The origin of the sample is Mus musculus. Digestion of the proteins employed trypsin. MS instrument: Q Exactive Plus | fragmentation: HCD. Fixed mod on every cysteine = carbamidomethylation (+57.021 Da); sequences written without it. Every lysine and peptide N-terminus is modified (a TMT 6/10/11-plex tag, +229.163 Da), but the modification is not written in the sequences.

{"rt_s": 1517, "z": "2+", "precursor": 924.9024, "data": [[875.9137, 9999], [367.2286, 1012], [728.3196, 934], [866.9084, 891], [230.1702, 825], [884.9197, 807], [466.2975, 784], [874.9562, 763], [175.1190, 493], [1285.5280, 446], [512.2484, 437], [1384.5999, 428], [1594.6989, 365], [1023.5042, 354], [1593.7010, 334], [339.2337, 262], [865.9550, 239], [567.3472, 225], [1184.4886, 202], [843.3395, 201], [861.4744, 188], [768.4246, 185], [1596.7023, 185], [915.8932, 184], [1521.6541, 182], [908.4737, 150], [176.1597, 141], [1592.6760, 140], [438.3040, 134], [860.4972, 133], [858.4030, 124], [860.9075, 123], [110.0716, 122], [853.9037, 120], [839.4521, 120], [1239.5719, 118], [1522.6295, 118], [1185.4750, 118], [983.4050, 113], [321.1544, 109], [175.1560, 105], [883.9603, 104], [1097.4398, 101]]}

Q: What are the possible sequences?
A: HVTSNAS(ph)DSESSYR
Assignment confidence: 99%

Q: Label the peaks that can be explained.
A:
- imm H, 110.0716
- y1, 175.1190
- cleaved tag, 230.1702
- y2-NH3, 321.1544
- a1, 339.2337
- b1, 367.2286
- a2, 438.3040
- b2, 466.2975
- y4, 512.2484
- b3, 567.3472
- y6, 728.3196
- b5, 768.4246
- b6, 839.4521
- y7, 843.3395
- precursor-H3PO4(2+), 875.9137
- b7-H3PO4, 908.4737
- precursor-H2O(2+), 915.8932
- y9-H3PO4, 983.4050
- b8-H3PO4, 1023.5042
- y10-H3PO4, 1097.4398
- y11-H3PO4, 1184.4886
- b10-H3PO4, 1239.5719
- y12-H3PO4, 1285.5280
- y13-H3PO4, 1384.5999